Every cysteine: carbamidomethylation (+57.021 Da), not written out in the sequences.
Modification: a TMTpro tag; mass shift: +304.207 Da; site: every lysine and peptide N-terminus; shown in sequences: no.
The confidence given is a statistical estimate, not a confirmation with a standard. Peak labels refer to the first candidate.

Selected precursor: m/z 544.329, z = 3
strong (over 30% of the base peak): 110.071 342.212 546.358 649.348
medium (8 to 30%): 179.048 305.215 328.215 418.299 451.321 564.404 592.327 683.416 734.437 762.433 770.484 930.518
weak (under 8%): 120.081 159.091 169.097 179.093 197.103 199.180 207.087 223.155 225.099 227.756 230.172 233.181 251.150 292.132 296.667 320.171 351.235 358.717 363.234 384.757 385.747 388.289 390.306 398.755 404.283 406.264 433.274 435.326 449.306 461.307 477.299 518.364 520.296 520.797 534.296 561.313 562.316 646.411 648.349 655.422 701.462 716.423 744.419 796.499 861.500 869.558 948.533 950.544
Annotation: 110.071 -> immonium H, 169.097 -> VS(-h2o) internal, 179.093 -> S(-h2o)H-CO internal, 207.087 -> S(-h2o)H internal, 223.155 -> HL-CO internal, 251.150 -> HL internal, 305.215 -> intact tag, 320.171 -> S(-h2o)HL internal, 351.235 -> y3^2, 385.747 -> y4^2, 406.264 -> b1, 449.306 -> a2, 451.321 -> y1, 477.299 -> b2, 534.296 -> b8^2, 564.404 -> y2, 592.327 -> b3, 649.348 -> b4, 701.462 -> y3, 734.437 -> a5, 744.419 -> b5-H2O, 762.433 -> b5, 770.484 -> y4, 861.500 -> b6, 869.558 -> y5, 930.518 -> b7
Matches:
- TADGIVS(-h2o)HLK 90%
Formula: C61[13C]14H125N15[15N]4O20; Calculated monoisotopic mass: 1629.9699 Da; Matched intensity: 60%; Bond coverage: 9 of 9; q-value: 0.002; Protein match: Protein disulfide-isomerase A3 (PDIA3, P30101); Position in protein: 120-129; Organism: Homo sapiens

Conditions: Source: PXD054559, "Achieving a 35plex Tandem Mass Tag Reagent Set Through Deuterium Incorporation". The sample comes from Homo sapiens. Recorded for this sample: material: cells. The proteins were cleaved with trypsin. The peptide ions were fragmented by HCD.